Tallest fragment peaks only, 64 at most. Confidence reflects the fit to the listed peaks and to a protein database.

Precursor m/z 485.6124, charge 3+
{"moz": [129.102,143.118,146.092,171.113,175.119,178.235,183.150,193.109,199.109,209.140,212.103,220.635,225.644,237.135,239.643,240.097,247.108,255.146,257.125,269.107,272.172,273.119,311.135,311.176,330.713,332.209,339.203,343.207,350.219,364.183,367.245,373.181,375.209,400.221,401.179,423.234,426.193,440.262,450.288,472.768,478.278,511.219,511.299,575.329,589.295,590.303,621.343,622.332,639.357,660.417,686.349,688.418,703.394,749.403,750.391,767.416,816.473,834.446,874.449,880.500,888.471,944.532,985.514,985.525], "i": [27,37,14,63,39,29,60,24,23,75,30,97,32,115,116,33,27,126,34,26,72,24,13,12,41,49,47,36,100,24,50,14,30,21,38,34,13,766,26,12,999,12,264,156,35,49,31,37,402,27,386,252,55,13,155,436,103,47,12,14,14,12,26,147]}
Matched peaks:
mz,ion
175.119,y1
209.140,a2
220.635,y4(2+)
237.135,b2
239.643,b4(2+)
255.146,y2-17
257.125,internal QQ
272.172,y2
332.209,b3-18
339.203,internal IQP
343.207,y3
350.219,b3
423.234,y4-17
440.262,y4
472.768,b8(2+)
478.278,b4
511.299,y5
575.329,b5
622.332,y6-17
639.357,y6
660.417,a6
688.418,b6
750.391,y7-17
767.416,y7
816.473,b7
880.500,y8
944.532,b8
Peptide candidates:
1. HVIQPLQQAPAPR 0.99
PTMs: none | Chemical formula: C65H107N21O17 | Precursor mass error: -0.0 ppm | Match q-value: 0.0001 | Stretches of unproven order: H1-V2

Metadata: The study's record names Spodoptera frugiperda and Trichoplusia ni. Recorded for this sample: strain: High Five; material: cells; extract: tryptic peptides, high pH reversed-phase prefractionated; method: MaxQuant Andromeda peak list, HCD FTMS. Enzyme: trypsin. Multiply charged fragments may be listed at their singly charged m/z, since the data were charge-deconvoluted.